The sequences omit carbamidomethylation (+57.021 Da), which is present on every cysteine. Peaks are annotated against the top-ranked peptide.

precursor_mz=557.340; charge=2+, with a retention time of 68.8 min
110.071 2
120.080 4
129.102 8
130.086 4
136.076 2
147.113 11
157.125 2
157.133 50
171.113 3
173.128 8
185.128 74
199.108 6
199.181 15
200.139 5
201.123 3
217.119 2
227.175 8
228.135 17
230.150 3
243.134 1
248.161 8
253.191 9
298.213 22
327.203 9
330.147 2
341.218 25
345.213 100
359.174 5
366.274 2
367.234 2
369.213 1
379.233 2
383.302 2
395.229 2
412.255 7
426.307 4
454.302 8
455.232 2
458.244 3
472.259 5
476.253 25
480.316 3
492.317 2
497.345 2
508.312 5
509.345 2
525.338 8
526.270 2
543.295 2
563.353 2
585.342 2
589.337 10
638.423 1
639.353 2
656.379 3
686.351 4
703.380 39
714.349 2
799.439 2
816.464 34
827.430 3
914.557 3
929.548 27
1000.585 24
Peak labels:
mz,ion
147.113,y1 +K
248.161,y2 +T
345.213,y3 +P
476.253,y4 +M
589.337,y5 +L
703.380,y6 +N
816.464,y7 +L
929.548,y8 +L
1000.585,y9 +A
185.128,b2 +IA
298.213,b3 +L
525.338,b5 +LN
638.423,b6 +L
129.102,y1-H2O
130.086,y1-NH3
230.150,y2-H2O
327.203,y3-H2O
458.244,y4-H2O
686.351,y6-NH3
799.439,y7-NH3
508.312,b5-NH3
157.133,a2
497.345,a5
171.113,internal-PT-CO
199.108,internal-PT
199.181,internal-LL-CO
200.139,internal-LN-CO
227.175,internal-LL
228.135,internal-LN
330.147,internal-MPT
341.218,internal-LLN
359.174,internal-NLM
412.255,internal-ALLN
454.302,internal-LLNL
472.259,internal-LNLM
Candidates, best first:
1. IALLNLMPTK (99%)
PTMs: none
Chemical formula: C51H92N12O13S
Bond coverage: 9 of 9
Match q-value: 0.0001
Protein: Homoserine O-acetyltransferase (metA, A0A857DKD8)
Organism: Dehalobacter restrictus

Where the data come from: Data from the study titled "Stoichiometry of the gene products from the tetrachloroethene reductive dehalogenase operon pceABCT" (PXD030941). organism=Dehalobacter restrictus. Protease: trypsin. Instrument: Orbitrap Exploris 480 (fragmentation by HCD).